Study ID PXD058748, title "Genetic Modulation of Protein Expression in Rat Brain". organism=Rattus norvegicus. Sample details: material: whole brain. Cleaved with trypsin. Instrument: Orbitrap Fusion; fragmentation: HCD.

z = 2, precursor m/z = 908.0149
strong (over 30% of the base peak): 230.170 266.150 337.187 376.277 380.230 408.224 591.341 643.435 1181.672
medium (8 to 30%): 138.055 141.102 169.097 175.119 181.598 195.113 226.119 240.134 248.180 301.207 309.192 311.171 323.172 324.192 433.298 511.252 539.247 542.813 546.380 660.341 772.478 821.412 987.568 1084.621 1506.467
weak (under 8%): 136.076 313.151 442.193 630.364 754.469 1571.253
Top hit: [+42.0106]-ALPPAAAPPGASEPLGK[+229.1629]
ID confidence: confident
PTMs: acetylation on the N-terminus and a TMT 6/10/11-plex tag on K17
Elemental formula: C80[13C]4H136N19[15N]O24
Monoisotopic mass: 1814.0141 Da
Precursor error: +0.6 ppm
Matched intensity: 73%
Bonds covered: 9 of 16
Organism: Rattus norvegicus
Measured neutral mass: 1814.015 Da
Peaks accounted for:
ion	m/z
y1	376.277
y2	433.298
y3	546.380
y4	643.435
y5	772.478
y8	987.568
y9	1084.621
y9++	542.813
y10	1181.672
y10++	591.341
b3	324.192
y5-H2O	754.469
internal-PGA	226.119
internal-PAA	240.134
internal-PPA	266.150
internal-PAAA	311.171
internal-PGAS	313.151
internal-APPG	323.172
internal-PPAA	337.187
internal-PPAAA	408.224
internal-PGASE	442.193
internal-PPGASE	539.247
intact tag	230.170